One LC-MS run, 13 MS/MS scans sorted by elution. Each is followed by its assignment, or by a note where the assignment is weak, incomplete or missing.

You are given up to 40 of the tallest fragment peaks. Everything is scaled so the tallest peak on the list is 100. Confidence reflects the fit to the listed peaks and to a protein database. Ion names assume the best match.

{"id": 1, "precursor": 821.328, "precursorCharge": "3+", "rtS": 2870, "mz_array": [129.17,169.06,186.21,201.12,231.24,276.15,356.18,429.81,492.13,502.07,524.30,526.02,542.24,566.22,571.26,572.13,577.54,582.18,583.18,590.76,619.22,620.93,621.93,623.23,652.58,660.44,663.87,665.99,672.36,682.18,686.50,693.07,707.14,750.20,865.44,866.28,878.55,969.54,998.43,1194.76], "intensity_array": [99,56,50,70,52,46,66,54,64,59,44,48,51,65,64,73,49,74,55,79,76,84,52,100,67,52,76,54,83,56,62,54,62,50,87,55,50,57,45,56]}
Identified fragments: y7 at 865.44 | b5 at 582.18 | b4-H3PO4 at 356.18 | y4 at 492.13 | b10 2+ or b6-H3PO4 at 571.26 | y7 iso1 at 866.28 | y6 at 750.20 | b2 at 186.21 | y2 at 276.15
Interpretation: ANS[Phospho]TKSENNDQNDVDEESEEK, probability 0.45; or ANST[Phospho]KSENNDQNDVDEESEEK, probability 0.30; or ANSTKS[Phospho]ENNDQNDVDEESEEK, probability 0.15
Taxon: Saccharomyces cerevisiae | Neutral mass: 2460.962 Da

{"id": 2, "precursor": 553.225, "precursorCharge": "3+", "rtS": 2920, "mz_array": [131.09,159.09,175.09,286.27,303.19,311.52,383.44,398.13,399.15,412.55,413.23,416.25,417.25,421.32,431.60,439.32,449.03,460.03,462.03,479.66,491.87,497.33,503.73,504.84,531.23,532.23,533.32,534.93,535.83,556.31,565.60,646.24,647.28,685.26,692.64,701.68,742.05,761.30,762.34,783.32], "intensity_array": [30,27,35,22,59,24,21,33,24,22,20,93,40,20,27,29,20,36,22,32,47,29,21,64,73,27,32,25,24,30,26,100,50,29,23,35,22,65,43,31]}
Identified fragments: y5 at 646.24 | y3 at 416.25 | y4 at 531.23 | y6 at 761.30 | y2 at 303.19 | y5 iso1 at 647.28 | y1 at 175.09 | y3-H2O at 398.13 | b7 at 783.32 | a2 at 131.09 | b6-H3PO4 at 556.31 | b7-H3PO4 at 685.26 | b2 at 159.09 | y4 iso1 at 532.23 | b8 2+ or y11-H3PO4 3+ at 449.03
Interpretation: GTGRS[Phospho]DENDDDLQR, probability 0.90; or GT[Phospho]GRSDENDDDLQR, probability 0.05
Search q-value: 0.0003 | Taxon: Saccharomyces cerevisiae | Neutral mass: 1656.653 Da | Order not shown by the fragments: G1-T2, G3-E7

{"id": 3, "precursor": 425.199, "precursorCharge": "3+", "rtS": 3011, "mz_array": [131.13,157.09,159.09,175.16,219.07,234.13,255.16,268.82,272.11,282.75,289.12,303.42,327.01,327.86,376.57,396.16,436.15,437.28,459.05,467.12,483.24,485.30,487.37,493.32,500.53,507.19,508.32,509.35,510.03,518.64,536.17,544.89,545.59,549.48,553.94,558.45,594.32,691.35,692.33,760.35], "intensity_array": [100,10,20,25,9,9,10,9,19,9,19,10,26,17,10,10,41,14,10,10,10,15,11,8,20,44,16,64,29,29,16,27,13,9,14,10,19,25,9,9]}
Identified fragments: a2 at 131.13 | y9-H3PO4 2+ at 509.35 | y4 at 507.19 | y3 at 436.15 | y10-H3PO4 2+ at 544.89 | y1 at 175.16 | y6 at 691.35 | b2 at 159.09 | y2 at 289.12 | y5 at 594.32 | y2-NH3 at 272.11 | y4 iso1 at 508.32 | y3 iso1 at 437.28 | y1-H2O at 157.09 | y9 2+ at 558.45 | y6 iso1 at 692.33 | y7-H3PO4 at 760.35 | b9 2+ at 493.32
Interpretation: SATRS[Phospho]PSAFNR, probability 0.90; or SAT[Phospho]RSPSAFNR, probability 0.10
Taxon: Saccharomyces cerevisiae | Neutral mass: 1272.575 Da | Order not shown by the fragments: S1-A2, T3-S5

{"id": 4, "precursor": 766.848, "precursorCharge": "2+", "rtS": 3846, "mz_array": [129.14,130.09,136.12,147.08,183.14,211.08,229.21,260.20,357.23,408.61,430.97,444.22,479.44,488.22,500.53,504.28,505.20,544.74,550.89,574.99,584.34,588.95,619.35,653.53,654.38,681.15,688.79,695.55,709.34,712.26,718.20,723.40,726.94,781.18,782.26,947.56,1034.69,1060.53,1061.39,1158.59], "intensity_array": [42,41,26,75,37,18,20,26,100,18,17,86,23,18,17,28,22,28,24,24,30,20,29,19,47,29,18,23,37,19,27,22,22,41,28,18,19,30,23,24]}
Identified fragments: y3 at 357.23 | y4 at 444.22 | y1 at 147.08 | y6 at 654.38 | y1-H2O at 129.14 | b8-H3PO4 at 781.18 | y2 at 260.20 | y11-H3PO4 2+ or b6 at 574.99 | y7-H3PO4 at 723.40 | b7 at 712.26 | b5 at 488.22 | y9-H3PO4 at 947.56
Interpretation: GDNNSSHS[Phospho]PISPLK, probability 0.98
Taxon: Saccharomyces cerevisiae | Neutral mass: 1531.681 Da | Order not shown by the fragments: G1-S5, S6-H7, P9-I10

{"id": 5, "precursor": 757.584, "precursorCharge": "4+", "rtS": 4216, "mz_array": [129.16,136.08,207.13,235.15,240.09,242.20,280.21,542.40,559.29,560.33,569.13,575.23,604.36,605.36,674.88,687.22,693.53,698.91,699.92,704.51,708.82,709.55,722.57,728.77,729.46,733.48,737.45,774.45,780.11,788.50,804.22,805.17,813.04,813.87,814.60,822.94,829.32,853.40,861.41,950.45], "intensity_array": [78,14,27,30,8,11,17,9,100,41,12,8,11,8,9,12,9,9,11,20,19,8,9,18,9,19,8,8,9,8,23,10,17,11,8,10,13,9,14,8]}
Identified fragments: y5 at 559.29 | y5 iso1 at 560.33 | b2 at 235.15 | a2 at 207.13 | precursor-H3PO4 4+ at 733.48 | y5 2+ at 280.21 | Imm-Y at 136.08 | b14 2+ at 829.32 | y6 at 687.22 | b10 2+ at 604.36 | b14-H3PO4 2+ at 780.11 | y15-H2O 2+ at 853.40 | y18 3+ at 693.53 | y15 3+ or y16-H3PO4 3+ at 575.23 | y7 at 788.50 | b8 at 950.45
Interpretation: AYIKEDDDEKPQS[Phospho]GDETS[Phospho]ATKPLSSR, probability 0.30; or AYIKEDDDEKPQS[Phospho]GDET[Phospho]SATKPLSSR, probability 0.20; or AYIKEDDDEKPQSGDET[Phospho]S[Phospho]ATKPLSSR, probability 0.20; or AYIKEDDDEKPQSGDETS[Phospho]AT[Phospho]KPLSSR, probability 0.05; or something else, probability 0.25
Neutral mass: 3026.307 Da

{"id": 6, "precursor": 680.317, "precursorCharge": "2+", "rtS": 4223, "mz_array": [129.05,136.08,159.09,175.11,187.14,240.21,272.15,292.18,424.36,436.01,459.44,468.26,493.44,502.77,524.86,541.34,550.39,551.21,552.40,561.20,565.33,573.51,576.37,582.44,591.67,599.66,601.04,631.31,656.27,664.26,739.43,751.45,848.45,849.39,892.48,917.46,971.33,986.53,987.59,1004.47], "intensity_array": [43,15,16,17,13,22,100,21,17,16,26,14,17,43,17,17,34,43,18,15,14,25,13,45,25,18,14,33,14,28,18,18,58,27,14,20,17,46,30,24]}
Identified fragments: y8 at 848.45 | y5 at 551.21 | y10-H3PO4 2+ at 502.77 | precursor-H3PO4 2+ at 631.31 | y6 at 664.26 | y8 iso1 at 849.39 | y9-H3PO4 2+ at 459.44 | y10-H3PO4 at 1004.47 | b3-H2O at 240.21 | y9-H3PO4 at 917.46 | y7 at 751.45 | y5 iso1 at 552.40 | y1 at 175.11 | b2 at 159.09
Interpretation: ASVSS[Phospho]PSISTTSR, probability 0.85; or ASVS[Phospho]SPSISTTSR, probability 0.10
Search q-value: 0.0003 | Taxon: Saccharomyces cerevisiae | Neutral mass: 1358.619 Da | Order not shown by the fragments: A1-S2, V3-S5, S9-S12

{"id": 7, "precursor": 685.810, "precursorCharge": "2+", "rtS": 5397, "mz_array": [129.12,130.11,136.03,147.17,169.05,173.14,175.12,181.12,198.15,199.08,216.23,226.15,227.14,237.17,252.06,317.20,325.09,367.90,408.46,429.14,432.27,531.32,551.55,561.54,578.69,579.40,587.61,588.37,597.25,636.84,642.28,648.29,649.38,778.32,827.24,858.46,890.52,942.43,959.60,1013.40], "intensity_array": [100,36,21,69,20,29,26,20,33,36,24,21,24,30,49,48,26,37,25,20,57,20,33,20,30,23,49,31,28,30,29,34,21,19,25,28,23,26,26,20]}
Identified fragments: y1-H2O at 129.12 | y1 at 147.17 | y4 at 432.27 | y3 at 317.20 | b2-NH3 at 199.08 | b2-H2O at 198.15 | precursor-H3PO4 2+ at 636.84 | b5-NH3 at 642.28 | b2 at 216.23 | y8-H3PO4 at 890.52 | Imm-Y at 136.03 | y5 at 531.32 | b9-H3PO4 at 1013.40
Interpretation: KSS[Phospho]YIT[Phospho]VDGIK, probability 0.70; or KSSY[Phospho]IT[Phospho]VDGIK, probability 0.10; or KSS[Phospho]Y[Phospho]ITVDGIK, probability 0.10; or KS[Phospho]SYIT[Phospho]VDGIK, probability 0.05
Taxon: Saccharomyces cerevisiae | Neutral mass: 1369.605 Da

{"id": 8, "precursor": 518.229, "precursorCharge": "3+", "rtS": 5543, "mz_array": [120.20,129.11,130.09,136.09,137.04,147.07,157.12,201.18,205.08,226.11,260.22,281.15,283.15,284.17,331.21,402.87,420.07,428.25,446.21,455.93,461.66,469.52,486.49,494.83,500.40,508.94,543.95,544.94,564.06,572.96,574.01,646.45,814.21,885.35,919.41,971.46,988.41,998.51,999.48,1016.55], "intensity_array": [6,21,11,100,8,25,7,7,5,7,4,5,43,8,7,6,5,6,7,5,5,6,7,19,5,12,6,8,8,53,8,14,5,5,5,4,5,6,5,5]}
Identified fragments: Imm-Y at 136.09 | y11-H3PO4 2+ at 572.96 | a2 at 283.15 | y1 at 147.07 | y1-H2O at 129.11 | y9-H3PO4 2+ at 494.83 | y12-H3PO4 2+ at 646.45 | y3 at 331.21 | y4 at 446.21 | y7 2+ at 402.87 | Imm-F at 120.20 | y4-H2O at 428.25 | y9-H3PO4 at 988.41 | y8 at 919.41 | y2 at 260.22
Interpretation: YFGVS[Phospho]DDDKDAIK, probability 0.99
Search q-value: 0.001 | Taxon: Saccharomyces cerevisiae | Neutral mass: 1551.665 Da | Order not shown by the fragments: Y1-S5, D7-K9

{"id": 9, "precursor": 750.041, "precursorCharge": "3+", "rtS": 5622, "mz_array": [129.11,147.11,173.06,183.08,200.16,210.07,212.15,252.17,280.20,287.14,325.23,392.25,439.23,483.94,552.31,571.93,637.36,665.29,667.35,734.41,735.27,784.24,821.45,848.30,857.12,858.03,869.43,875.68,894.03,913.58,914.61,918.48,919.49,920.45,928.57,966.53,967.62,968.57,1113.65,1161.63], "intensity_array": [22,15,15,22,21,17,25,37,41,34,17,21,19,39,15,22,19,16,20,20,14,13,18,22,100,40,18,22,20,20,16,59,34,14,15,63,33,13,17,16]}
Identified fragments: y17 2+ at 857.12 | y10 at 918.48 | y10 iso1 at 919.49 | b4 2+ at 212.15 | y17 3+ at 571.93 | y1-H2O at 129.11 | y4 at 392.25 | y18 2+ at 913.58 | y8 at 734.41 | y7 at 637.36 | y9 at 821.45 | b4-H3PO4 at 325.23 | y12 at 1161.63 | y1 at 147.11
Interpretation: GTS[Phospho]PIPNLNIDKPSPSASSASK, probability 0.70; or GT[Phospho]SPIPNLNIDKPSPSASSASK, probability 0.20
Taxon: Saccharomyces cerevisiae | Neutral mass: 2247.101 Da

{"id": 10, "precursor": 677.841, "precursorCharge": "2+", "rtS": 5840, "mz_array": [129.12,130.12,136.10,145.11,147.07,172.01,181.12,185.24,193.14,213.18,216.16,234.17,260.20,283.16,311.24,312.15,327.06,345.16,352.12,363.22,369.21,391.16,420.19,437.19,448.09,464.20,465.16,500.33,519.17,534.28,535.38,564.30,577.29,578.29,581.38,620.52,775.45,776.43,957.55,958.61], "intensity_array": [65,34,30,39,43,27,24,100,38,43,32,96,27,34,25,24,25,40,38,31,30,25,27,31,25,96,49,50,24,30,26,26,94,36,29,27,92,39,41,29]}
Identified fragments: y2 at 234.17 | y4 at 464.20 | y5 at 577.29 | y7 at 775.45 | y1-H2O at 129.12 | y1 at 147.07 | y9-H3PO4 at 957.55 | y7 iso1 at 776.43 | y5 iso1 at 578.29 | b3-NH3 at 283.16 | y3 at 363.22 | b4-H3PO4 at 369.21 | b6-H3PO4 at 581.38 | y9-H3PO4 iso1 at 958.61 | b2 at 172.01
Interpretation: GNQS[Phospho]LVVLTESK, probability 0.99
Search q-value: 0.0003 | Taxon: Saccharomyces cerevisiae | Neutral mass: 1353.667 Da | Order not shown by the fragments: G1-N2, Q3-L5

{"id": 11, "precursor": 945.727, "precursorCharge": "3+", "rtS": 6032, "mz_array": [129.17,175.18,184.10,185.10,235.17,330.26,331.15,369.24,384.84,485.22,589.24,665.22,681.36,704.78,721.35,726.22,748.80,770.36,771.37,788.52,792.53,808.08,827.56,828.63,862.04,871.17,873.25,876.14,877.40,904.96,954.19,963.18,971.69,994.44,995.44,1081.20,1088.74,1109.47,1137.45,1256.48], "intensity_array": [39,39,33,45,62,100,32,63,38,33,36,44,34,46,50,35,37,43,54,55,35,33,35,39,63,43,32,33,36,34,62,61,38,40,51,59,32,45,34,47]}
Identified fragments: y3 at 369.24 | b2 at 235.17 | y11 at 1256.48 | y3 2+ at 185.10 | y10 at 1109.47 | y7 at 770.36 | y9 at 994.44 | y1 at 175.18 | b6 at 589.24 | y15-H3PO4 2+ at 827.56 | y22 3+ or y14 2+ at 792.53 | b13-H2O 2+ at 681.36
Interpretation: FSIIAGGS[Phospho]PSSS[Phospho]QEAFDSHGNTEHGR, probability 0.45; or FSIIAGGSPS[Phospho]SS[Phospho]QEAFDSHGNTEHGR, probability 0.20; or FSIIAGGSPSS[Phospho]S[Phospho]QEAFDSHGNTEHGR, probability 0.15; or something else, probability 0.20
Neutral mass: 2834.159 Da

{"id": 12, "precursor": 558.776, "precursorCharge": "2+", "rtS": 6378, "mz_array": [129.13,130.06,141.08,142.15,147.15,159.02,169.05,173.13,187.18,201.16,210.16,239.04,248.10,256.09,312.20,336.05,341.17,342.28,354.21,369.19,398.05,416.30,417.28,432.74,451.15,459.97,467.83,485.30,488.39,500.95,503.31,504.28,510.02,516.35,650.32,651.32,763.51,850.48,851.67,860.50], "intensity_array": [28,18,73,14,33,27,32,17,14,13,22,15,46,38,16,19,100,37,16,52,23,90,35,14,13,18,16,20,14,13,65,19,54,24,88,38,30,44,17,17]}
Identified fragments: y4 at 416.30 | y6 at 650.32 | y5 at 503.31 | precursor-H3PO4 2+ at 510.02 | b4-H3PO4 at 369.19 | y2 at 248.10 | y8 at 850.48 | y6 iso1 at 651.32 | b3-H3PO4 at 256.09 | y4 iso1 at 417.28 | y1 at 147.15 | b2-H3PO4 at 169.05 | y7 at 763.51 | y1-H2O at 129.13 | b5-H3PO4 at 516.35 | y5-H2O at 485.30 | y5 iso1 at 504.28 | b3-H2O at 336.05 | y8 iso1 at 851.67 | b3 at 354.21 | a2 at 239.04
Interpretation: S[Phospho]VSLFSPATK, probability 0.95
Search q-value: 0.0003 | Taxon: Saccharomyces cerevisiae | Neutral mass: 1115.537 Da | Order not shown by the fragments: S1-V2, P7-A8

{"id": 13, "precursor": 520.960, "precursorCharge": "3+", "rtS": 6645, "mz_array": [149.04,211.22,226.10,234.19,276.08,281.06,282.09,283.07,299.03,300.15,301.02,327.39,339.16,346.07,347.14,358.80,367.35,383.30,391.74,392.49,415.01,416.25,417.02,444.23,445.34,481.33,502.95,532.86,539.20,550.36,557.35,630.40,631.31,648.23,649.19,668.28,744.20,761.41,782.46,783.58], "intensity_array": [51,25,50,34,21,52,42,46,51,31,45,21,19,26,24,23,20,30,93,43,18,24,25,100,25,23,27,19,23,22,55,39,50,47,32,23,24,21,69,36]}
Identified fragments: y4 at 444.23 | y7 2+ at 391.74 | y7 at 782.46 | y5 at 557.35 | y7 iso1 at 783.58 | y2 at 234.19 | b8 2+ at 502.95 | y4 iso1 at 445.34 | y6-NH3 or y12-H3PO4 2+ at 668.28 | b4-H3PO4 at 481.33 | b9-H2O 2+ at 550.36 | b6-H2O at 761.41
Interpretation: QRT[Phospho]ISLPQLPLSK, probability 0.75; or QRTIS[Phospho]LPQLPLSK, probability 0.25
Taxon: Saccharomyces cerevisiae | Neutral mass: 1559.858 Da

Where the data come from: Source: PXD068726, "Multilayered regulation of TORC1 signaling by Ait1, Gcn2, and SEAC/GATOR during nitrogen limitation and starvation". Derived from Saccharomyces cerevisiae. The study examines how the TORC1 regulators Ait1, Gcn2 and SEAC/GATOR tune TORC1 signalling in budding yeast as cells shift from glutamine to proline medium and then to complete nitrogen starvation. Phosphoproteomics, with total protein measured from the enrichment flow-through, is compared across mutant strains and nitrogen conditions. The digest was prepared with trypsin. For these measurements the instrument was Orbitrap Fusion Lumos. Expect fragment mass errors of up to 0.5 m/z.